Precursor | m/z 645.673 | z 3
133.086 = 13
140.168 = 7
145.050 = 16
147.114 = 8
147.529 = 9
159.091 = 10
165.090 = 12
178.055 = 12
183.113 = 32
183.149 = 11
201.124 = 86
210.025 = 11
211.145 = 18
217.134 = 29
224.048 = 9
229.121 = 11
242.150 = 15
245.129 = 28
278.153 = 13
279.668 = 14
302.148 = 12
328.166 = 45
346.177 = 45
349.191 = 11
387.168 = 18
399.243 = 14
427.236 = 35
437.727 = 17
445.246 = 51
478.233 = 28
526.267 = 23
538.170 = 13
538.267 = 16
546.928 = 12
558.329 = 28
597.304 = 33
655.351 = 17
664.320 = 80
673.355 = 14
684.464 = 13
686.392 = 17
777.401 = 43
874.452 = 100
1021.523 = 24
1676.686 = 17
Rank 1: EVPFTVIQFPLWEAMK [0.99]
Modifications: none
Explained intensity: 75%
Cleavages seen: 10 of 15
Protein: PET8 protein (FUG_LOCUS72841, A0A2H3GBW3)
Taxon: Gibberella zeae
Precursor neutral mass: 1933.997 Da
Order taken from the database: E1-V2, P3-V6, I7-Q8
Ions assigned:
874.452 → y7
201.124 → a2
664.320 → y5
445.246 → internal VPFT
328.166 → internal PFT-H2O
346.177 → internal PFT
777.401 → y6
597.304 → internal PLWEA
217.134 → internal PF-CO
245.129 → internal PF
558.329 → internal PFTVI
478.233 → y4
1021.523 → y8
526.267 → internal PLWE
387.168 → internal WEA
211.145 → internal PL
437.727 → y7²⁺
686.392 → internal PFTVIQ
655.351 → b6-H2O
242.150 → internal IQ
673.355 → b6
278.153 → y2
229.121 → b2
349.191 → y3
183.149 → internal PL-CO
159.091 → W immonium
147.114 → y1

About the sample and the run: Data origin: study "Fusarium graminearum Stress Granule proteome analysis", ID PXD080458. Species: Fusarium graminearum. Experimental condition: extract: stress granule-enriched fraction. Proteolytic enzyme: trypsin. Data were collected on Q Exactive.